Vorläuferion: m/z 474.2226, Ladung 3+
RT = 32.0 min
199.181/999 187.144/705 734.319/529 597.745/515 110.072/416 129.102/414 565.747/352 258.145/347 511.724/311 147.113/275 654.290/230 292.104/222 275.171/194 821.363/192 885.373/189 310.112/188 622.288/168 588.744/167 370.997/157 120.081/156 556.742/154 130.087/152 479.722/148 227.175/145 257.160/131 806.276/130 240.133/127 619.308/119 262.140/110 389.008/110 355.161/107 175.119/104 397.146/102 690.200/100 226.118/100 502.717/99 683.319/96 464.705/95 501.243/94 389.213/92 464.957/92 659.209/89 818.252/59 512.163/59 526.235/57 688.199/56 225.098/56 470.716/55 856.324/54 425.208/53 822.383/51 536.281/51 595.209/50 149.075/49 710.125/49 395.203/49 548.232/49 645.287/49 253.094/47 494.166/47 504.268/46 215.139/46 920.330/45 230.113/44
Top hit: LIGDHSDM(+15.99)FNQK
Probability correct: 99%
Alternatives: none found
Mods: oxidation on M8
Molecular formula: C60H93N17O21S
Monoisotopic mass: 1419.6453 Da
Protein's organism: Homo sapiens
Peak labels: 110.072 = imm. H | 120.081 = imm. F | 129.102 = y1-18 | 130.087 = y1-17 | 147.113 = y1 | 199.181 = a2 | 225.098 = int. HS | 227.175 = b2 | 253.094 = int. DH | 257.160 = y2-18 | 258.145 = y2-17 | 275.171 = y2 | 310.112 = int. GDH | 389.213 = y3 | 397.146 = int. GDHS | 479.722 = y8-64(2+) | 502.717 = y8-18(2+) | 511.724 = y8(2+) | 536.281 = b5 | 565.747 = y10-64(2+) | 588.744 = y10-18(2+) | 597.745 = y10(2+) | 622.288 = y11-64(2+) | 645.287 = y11-18(2+) | 654.290 = y11(2+) | 683.319 = y5 | 885.373 = b8

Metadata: Taxonomy: Homo sapiens. For these spectra the fragmentation method was HCD.